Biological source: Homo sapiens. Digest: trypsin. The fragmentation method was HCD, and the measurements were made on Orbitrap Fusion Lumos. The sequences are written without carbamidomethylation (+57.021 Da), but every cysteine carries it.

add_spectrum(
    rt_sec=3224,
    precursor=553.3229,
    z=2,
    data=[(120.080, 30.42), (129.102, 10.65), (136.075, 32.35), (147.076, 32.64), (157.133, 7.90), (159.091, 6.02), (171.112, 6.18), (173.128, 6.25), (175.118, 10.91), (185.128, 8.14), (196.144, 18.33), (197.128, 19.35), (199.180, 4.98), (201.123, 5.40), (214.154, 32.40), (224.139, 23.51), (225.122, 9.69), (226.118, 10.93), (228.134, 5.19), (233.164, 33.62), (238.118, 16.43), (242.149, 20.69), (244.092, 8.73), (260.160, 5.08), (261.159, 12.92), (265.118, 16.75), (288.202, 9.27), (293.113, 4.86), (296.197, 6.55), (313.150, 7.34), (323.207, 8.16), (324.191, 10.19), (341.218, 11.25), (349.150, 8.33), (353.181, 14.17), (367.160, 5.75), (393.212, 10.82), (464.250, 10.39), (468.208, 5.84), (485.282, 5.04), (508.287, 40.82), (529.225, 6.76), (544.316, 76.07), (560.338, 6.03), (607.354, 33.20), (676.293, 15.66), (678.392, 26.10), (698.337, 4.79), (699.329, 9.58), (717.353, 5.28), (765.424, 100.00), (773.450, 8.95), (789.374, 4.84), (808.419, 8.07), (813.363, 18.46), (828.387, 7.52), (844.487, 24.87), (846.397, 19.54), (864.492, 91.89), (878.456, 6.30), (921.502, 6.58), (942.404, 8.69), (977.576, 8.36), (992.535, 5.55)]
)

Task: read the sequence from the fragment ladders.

A neutral mass of 1104.631 Da follows from the precursor at m/z 553.3229 with charge 2+.

y ladder, starting at 19.018 for water plus a proton, read from the C-terminus:
y1 175.118: +156.100 = R
y2 288.202: +113.084 = L/I
y4 508.287: +220.085 = perhaps G + Y (order unknown)
y5 607.354: +99.067 = V
y6 678.392: +71.038 = A
y7 765.424: +87.032 = S
y8 864.492: +99.068 = V
y9 977.576: +113.084 = L/I
Subtracting the last y ion from MH+: 128.06 = Q

b ions, from the N-terminus, starting at a proton (1.007):
b2 242.149: +241.142 = perhaps L/I + Q (order unknown)
b3 341.218: +99.069 = V

What the steps support is QLVSAV<gap 220.085>LR; they leave the rest open. Each L may be isoleucine.

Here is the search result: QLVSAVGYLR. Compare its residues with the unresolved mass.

220.085 Da is GY, whose residues add up to 220.085.
Its calculated mass is 1104.629 Da, and the precursor gives 1104.631.

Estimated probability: 99%
Matched peaks:
175.12  y1
288.20  y2
508.29  y4
607.35  y5
678.39  y6
765.42  y7
864.49  y8
977.58  y9
242.15  b2
341.22  b3
224.14  b2-H2O
225.12  b2-NH3
323.21  b3-H2O
324.19  b3-NH3
214.15  a2
544.32  parent-H2O++
171.11  internal AV
228.13  internal AVG
136.08  imm(Y)